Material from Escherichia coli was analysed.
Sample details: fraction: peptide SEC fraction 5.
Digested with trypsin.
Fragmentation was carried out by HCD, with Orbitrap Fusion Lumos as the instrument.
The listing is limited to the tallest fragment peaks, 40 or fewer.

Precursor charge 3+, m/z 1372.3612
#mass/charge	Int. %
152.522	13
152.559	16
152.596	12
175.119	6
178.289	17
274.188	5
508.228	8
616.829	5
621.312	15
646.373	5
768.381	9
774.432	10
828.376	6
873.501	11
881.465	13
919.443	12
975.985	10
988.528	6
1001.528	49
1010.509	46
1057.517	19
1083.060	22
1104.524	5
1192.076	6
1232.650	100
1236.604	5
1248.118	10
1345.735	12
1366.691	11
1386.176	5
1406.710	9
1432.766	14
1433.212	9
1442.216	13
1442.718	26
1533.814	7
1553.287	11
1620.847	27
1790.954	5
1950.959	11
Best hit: NQHQIFLEPEGLTSNEIYPNGISTSLPFDVQMQIVR
Posterior probability: 99%
Modifications: none; Molecular formula: C183H284N48O58S; Calculated monoisotopic mass: 4114.0470 Da; Intensity explained: 87%; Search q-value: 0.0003; From protein: tRNA uridine 5-carboxymethylaminomethyl modification enzyme MnmG (mnmG, Q8XAY0); Position in protein: 291-326; Protein's organism: Escherichia coli
Peak labels: 175.119 y1 +R, 274.188 y2 +V, 646.373 y5 +MQI, 774.432 y6 +Q, 873.501 y7 +V, 988.528 y8 +D, 1232.650 y10 +PF, 616.829 y10^2, 1345.735 y11 +L, 1432.766 y12 +S, 1533.814 y13 +T, 1620.847 y14 +S, 1790.954 y16 +GI, 1001.528 y18^2 +PN, 1083.060 y19^2 +Y, 1553.287 y28^2, 508.228 b4, 621.312 b5 +I, 768.381 b6 +F, 881.465 b7 +L, 1010.509 b8 +E, 1236.604 b10 +PE, 1406.710 b12 +GL, 919.443 b16^2, 1950.959 b17 +I, 975.985 b17^2, 1057.517 b18^2 +Y, 1248.118 b22^2, 1442.216 b26^2, 1433.212 b26-18^2, 1366.691 prec-17^3, 1442.718 b26^2 13C